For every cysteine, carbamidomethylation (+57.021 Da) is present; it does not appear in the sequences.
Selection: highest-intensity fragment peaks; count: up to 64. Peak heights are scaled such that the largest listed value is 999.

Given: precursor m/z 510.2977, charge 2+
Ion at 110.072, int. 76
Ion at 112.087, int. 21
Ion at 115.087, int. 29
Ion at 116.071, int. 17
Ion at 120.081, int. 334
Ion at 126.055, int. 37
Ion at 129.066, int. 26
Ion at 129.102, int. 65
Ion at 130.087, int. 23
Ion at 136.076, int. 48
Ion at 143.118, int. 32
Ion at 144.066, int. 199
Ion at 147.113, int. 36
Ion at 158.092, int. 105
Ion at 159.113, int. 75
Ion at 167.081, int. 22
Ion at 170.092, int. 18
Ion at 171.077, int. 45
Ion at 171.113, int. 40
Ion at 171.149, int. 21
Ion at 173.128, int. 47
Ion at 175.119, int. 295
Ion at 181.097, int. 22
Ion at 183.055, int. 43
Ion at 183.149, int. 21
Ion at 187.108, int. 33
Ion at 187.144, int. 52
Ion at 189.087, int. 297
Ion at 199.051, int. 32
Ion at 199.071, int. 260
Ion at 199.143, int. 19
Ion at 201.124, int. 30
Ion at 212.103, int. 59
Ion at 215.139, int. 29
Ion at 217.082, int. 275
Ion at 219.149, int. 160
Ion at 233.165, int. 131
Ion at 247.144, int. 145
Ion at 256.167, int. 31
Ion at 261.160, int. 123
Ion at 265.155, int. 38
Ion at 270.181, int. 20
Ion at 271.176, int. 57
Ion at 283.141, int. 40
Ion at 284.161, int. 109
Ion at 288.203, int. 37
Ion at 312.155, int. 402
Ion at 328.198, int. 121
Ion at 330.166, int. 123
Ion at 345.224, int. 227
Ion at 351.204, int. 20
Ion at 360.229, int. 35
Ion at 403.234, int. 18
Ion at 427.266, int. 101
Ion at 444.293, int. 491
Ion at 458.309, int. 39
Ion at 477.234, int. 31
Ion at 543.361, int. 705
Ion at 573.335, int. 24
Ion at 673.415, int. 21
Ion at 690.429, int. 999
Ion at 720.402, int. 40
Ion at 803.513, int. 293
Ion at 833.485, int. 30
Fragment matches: y(1) (175.119) | y(2) (288.203) | y(3) (345.224) | y(4) (444.293) | y(5) (543.361) | y(6) (690.429) | y(7) (803.513) | b(2) (217.082) | b(3) (330.166) | b(4) (477.234) | y(1)-17 (158.092) | y(2)-17 (271.176) | y(3)-17 (328.198) | y(4)-17 (427.266) | b(2)-18 (199.071) | b(3)-18 (312.155) | a(2) (189.087) | int(GL-28) (143.118) | int(GL) (171.113) | int(VV-28) (171.149) | int(TL-28) (187.144) | int(VV) (199.143) | int(TL) (215.139) | int(FV-28) (219.149) | int(LF-28) (233.165) | int(FV) (247.144) | int(VVG) (256.167) | int(LF) (261.160) | int(VGL) (270.181) | int(LFV) (360.229) | int(FVVG) (403.234) | imm(R-17) (112.087) | imm(F) (120.081)
Likeliest peptide: DTLFVVGLR
Conf.: 0.99
Formula: C47H78N12O13
Theoretical neutral mass: 1018.5811 Da
Error: -0.3 ppm
Bonds covered: 7 of 8
Residues the ladder does not order: D1-T2

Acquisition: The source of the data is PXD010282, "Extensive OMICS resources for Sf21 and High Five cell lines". Organisms in this study: Spodoptera frugiperda and Trichoplusia ni. Sample details: strain: Sf21; material: cells; extract: tryptic peptides, high pH reversed-phase prefractionated; method: MaxQuant Andromeda peak list, HCD FTMS. Cleavage enzyme: trypsin. Fragment peaks have been charge-reduced to 1+ wherever their charge could be determined.